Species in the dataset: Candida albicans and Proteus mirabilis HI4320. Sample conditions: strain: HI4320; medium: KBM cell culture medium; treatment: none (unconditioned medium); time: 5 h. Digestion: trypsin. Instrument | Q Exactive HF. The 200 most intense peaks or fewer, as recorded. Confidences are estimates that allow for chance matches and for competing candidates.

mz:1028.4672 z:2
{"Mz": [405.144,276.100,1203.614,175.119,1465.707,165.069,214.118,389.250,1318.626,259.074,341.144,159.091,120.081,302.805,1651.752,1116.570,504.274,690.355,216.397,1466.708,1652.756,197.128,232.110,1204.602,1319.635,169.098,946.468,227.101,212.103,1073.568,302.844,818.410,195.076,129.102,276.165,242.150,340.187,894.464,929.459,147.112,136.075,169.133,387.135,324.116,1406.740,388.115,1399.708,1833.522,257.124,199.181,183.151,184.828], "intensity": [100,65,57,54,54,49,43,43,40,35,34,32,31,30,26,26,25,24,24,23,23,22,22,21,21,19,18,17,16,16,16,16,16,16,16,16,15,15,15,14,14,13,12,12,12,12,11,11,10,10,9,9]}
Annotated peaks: 120.08 -> immonium F; 159.09 -> immonium W; 175.12 -> y1; 212.10 -> b2-CH4SO; 242.15 -> internal-LQ; 257.12 -> internal-QQ; 259.07 -> b2-NH3; 276.10 -> b2; 276.17 -> y2; 341.14 -> b3-CH4SO; 387.14 -> b3-H2O; 388.12 -> b3-NH3; 389.25 -> y3; 405.14 -> b3; 504.27 -> y4; 690.36 -> y5; 818.41 -> y6; 929.46 -> y7-NH3; 946.47 -> y7; 1116.57 -> y9; 1203.61 -> y10; 1318.63 -> y11; 1319.64 -> y11 13C; 1465.71 -> y12; 1466.71 -> y12 13C; 1651.75 -> y13; 1652.76 -> y13 13C
Suggested sequence: M[Oxidation]QEWFDSGLQQWDITR
Est. probability: 99%
Also possible: nothing close
Calculated monoisotopic mass: 2054.9156 Da
Precursor error: +2.1 ppm
Intensity explained: 65%
Bonds covered: 13 of 15
Order taken from the database: M1-Q2, G8-L9